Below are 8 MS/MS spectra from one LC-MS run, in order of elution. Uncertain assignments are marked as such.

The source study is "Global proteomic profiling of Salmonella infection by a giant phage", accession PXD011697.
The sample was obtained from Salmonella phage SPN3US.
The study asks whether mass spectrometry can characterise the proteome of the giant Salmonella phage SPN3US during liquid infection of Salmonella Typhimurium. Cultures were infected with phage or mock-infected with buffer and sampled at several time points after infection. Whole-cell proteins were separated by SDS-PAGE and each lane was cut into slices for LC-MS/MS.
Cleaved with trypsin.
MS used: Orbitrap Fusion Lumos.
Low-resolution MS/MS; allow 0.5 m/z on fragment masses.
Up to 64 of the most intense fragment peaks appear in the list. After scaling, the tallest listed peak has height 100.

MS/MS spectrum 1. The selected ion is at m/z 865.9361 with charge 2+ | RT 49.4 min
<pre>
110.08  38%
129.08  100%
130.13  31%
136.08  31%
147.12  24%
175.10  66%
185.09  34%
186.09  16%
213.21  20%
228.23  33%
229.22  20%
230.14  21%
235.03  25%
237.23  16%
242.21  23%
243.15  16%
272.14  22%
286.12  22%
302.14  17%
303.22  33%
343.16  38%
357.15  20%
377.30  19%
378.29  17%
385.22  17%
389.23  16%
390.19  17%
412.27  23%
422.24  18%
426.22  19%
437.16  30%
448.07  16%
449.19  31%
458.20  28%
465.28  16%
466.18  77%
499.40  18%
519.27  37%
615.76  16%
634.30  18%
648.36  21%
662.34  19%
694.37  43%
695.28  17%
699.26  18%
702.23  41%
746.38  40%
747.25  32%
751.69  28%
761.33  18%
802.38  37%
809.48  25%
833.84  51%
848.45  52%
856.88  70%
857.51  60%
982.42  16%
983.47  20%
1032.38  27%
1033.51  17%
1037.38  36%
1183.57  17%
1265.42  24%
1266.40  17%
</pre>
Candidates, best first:
1. KVN(+0.98)DLQSALNETNQR: 95%
Assigned peaks:
* 856.88 = parent-H2O++
* 175.10 = y1
* 343.16 = b3
* 802.38 = y14++
* 303.22 = y2
* 228.23 = b2
* 458.20 = b4
* 1032.38 = y9
* 286.12 = y2-NH3
* 761.33 = y6
* 699.26 = b6
* 1033.51 = y9 M+1

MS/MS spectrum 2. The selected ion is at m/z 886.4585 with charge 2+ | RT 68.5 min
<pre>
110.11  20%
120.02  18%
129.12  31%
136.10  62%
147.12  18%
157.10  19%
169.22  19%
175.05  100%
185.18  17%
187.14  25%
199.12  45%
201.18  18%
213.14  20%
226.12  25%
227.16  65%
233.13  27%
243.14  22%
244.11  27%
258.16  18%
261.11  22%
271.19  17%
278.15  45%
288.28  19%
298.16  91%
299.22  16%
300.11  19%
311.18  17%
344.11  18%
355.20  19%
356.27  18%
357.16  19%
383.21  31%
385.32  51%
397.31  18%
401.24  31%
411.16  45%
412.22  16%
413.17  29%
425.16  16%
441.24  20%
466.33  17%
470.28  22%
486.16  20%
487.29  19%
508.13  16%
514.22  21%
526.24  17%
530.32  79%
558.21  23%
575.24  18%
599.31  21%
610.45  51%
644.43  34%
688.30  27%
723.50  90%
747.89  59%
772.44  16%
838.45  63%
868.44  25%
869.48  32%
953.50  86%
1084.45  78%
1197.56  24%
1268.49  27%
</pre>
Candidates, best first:
1. YNPEALMN(+0.98)DLPKPLR: 99%
Assigned peaks:
* 175.05 = y1
* 723.50 = y6
* 953.50 = y8
* 1084.45 = y9
* 838.45 = y7
* 747.89 = y13++
* 610.45 = y5
* 385.32 = y3
* 278.15 = b2
* 1268.49 = y11
* 688.30 = b6
* 1197.56 = y10
* 558.21 = b5-NH3
* 261.11 = b2-NH3
* 599.31 = y10++
* 486.16 = b4-H2O
* 157.10 = y1-H2O
* 288.28 = y2
* 357.16 = b3-H2O
* 575.24 = b5
* 271.19 = y2-NH3

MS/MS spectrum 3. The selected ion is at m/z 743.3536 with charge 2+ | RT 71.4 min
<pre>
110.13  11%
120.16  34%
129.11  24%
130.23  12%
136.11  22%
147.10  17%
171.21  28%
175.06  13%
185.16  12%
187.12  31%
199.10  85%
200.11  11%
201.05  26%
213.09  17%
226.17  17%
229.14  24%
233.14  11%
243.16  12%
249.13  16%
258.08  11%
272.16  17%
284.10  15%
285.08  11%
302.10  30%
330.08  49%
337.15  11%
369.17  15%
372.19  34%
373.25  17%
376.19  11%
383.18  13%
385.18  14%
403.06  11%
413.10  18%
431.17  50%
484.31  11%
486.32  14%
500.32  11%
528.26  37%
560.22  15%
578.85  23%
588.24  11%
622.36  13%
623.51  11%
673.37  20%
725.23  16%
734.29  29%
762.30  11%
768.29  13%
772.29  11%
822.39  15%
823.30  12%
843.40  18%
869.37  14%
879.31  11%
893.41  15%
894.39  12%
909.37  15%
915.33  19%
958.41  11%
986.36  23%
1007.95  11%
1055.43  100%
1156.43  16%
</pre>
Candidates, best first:
1. (+26.02)-DGMTPDAVIEHFK: 85%
2. another sequence or form: 15%
Assigned peaks:
* 1055.43 = b10 or y9
* 199.10 = b2
* 431.17 = y3 or b4
* 330.08 = b3
* 528.26 = b5 or y9++
* 120.16 = F immonium
* 302.10 = a3
* 734.29 = parent-H2O++
* 129.11 = y1-H2O
* 578.85 = y10++
* 673.37 = y5
* 843.40 = y7
* 413.10 = b4-H2O
* 147.10 = y1
* 1156.43 = y10
* 560.22 = y4
* 403.06 = a4
* 110.13 = H immonium
* 958.41 = y8
* 772.29 = y6

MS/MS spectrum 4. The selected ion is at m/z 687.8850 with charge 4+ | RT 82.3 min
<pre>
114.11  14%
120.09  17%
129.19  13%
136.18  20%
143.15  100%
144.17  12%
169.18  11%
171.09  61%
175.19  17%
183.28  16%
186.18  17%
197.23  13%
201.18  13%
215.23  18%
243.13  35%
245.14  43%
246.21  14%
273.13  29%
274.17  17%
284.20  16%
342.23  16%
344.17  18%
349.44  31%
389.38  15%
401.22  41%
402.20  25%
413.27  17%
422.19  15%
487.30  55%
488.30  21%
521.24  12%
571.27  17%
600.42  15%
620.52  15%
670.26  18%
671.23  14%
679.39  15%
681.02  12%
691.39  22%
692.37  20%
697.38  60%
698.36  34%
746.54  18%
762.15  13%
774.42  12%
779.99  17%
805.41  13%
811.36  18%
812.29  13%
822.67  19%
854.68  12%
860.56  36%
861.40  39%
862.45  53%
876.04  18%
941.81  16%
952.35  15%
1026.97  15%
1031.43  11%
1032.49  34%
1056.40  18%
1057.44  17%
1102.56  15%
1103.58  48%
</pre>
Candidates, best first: none found

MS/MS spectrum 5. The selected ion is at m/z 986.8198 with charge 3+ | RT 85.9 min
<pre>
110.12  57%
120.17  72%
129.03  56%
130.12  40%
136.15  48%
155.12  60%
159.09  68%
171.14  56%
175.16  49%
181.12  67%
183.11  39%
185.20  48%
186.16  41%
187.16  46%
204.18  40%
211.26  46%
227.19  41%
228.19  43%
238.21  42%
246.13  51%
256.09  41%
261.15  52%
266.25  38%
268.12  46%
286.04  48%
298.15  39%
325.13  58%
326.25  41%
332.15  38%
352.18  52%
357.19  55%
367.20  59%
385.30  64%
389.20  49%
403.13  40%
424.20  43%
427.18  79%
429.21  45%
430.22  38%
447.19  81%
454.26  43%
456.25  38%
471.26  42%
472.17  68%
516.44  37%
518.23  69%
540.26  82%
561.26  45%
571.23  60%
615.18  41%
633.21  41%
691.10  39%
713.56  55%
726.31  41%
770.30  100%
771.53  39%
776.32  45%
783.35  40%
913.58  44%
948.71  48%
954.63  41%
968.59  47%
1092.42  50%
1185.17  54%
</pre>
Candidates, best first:
1. FGPTSVWDTAAGHAIAVAAGAHVHDWQGK picked at isotope +1: 90%
Assigned peaks:
* 770.30 = y6
* 120.17 = F immonium
* 518.23 = y4
* 159.09 = W immonium
* 110.12 = H immonium
* 1185.17 = y23++
* 1092.42 = y22++
* 948.71 = y19++
* 633.21 = y5
* 204.18 = y2
* 403.13 = b4
* 332.15 = y3

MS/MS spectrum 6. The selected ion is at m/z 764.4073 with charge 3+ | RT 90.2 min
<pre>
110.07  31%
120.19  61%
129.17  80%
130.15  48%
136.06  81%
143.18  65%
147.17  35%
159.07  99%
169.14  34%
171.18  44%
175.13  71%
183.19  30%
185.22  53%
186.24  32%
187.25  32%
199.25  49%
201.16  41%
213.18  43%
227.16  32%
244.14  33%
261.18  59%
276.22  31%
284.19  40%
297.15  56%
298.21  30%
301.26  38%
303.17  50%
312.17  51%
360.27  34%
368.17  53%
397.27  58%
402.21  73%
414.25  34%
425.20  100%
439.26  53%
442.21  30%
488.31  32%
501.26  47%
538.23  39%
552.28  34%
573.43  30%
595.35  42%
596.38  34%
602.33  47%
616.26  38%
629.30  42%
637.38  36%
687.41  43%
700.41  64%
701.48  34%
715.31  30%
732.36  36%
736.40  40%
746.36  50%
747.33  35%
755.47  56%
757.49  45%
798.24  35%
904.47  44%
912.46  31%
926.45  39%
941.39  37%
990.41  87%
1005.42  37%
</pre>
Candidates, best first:
1. AVPAQAAYLTLWTM(+15.99)QQVVQR picked at isotope +1: 99%
Assigned peaks:
* 159.07 = W immonium
* 136.06 = Y immonium
* 402.21 = y3
* 175.13 = y1
* 143.18 = a2
* 303.17 = y2
* 501.26 = y4
* 757.49 = y6
* 904.47 = y7
* 171.18 = b2
* 629.30 = y5
* 538.23 = b6
* 1005.42 = y8
* 912.46 = y15++

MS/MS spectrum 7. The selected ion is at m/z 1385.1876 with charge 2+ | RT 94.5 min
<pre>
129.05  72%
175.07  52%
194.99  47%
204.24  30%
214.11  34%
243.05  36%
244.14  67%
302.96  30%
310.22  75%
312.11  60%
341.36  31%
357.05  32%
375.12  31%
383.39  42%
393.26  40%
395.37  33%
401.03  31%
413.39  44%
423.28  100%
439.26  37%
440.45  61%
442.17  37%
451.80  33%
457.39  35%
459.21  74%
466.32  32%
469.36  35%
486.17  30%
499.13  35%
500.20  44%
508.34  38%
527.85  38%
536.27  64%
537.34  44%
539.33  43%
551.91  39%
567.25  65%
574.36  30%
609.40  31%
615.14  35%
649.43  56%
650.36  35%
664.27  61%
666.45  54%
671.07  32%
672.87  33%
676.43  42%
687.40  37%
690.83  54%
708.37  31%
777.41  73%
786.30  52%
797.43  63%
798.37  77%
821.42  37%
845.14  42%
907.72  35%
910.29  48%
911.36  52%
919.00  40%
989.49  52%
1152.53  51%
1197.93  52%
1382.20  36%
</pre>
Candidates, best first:
1. MAGDPPDILIQPFC(+57.02)PQISTLDFHR picked at isotope +1: 85%
2. another sequence or form: 15%
Assigned peaks:
* 459.21 = y3
* 797.43 = b8
* 312.11 = y2
* 175.07 = y1 or a2
* 910.29 = b9
* 687.40 = y5
* 357.05 = b4-H2O
* 375.12 = b4
* 574.36 = y4

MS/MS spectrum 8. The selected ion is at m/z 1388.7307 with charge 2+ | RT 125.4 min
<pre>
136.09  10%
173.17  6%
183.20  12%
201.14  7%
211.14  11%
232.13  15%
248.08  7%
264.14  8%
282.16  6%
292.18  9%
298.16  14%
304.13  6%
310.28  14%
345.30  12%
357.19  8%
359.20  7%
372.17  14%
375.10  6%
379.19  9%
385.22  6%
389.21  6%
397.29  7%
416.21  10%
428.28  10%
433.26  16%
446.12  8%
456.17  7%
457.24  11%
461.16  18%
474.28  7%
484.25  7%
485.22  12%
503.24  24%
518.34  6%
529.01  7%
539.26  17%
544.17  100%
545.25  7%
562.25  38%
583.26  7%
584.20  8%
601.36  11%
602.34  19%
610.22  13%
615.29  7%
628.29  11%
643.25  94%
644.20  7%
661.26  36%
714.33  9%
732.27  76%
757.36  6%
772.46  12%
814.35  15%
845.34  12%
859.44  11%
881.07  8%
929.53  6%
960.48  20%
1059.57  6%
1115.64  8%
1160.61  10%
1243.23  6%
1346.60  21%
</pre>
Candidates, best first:
1. (+26.02)-VGDYTVAIGNPFGLGETVTSGIVSALGR: 90%
Assigned peaks:
* 544.17 = b5-H2O
* 643.25 = b6-H2O
* 732.27 = b7
* 562.25 = b5
* 661.26 = b6
* 503.24 = y5
* 1346.60 = y14
* 960.48 = y10
* 602.34 = y6
* 461.16 = b4
* 433.26 = a4
* 232.13 = y2
* 298.16 = b3
* 183.20 = b2
* 772.46 = y8
* 485.22 = y5-H2O
* 345.30 = y3
* 845.34 = b8
* 859.44 = y9
* 416.21 = y4
* 136.09 = Y immonium
* 1160.61 = y12
* 714.33 = b7-H2O
* 881.07 = y18++
* 644.20 = b6-H2O M+1
* 545.25 = b5-H2O M+1
* 1059.57 = y11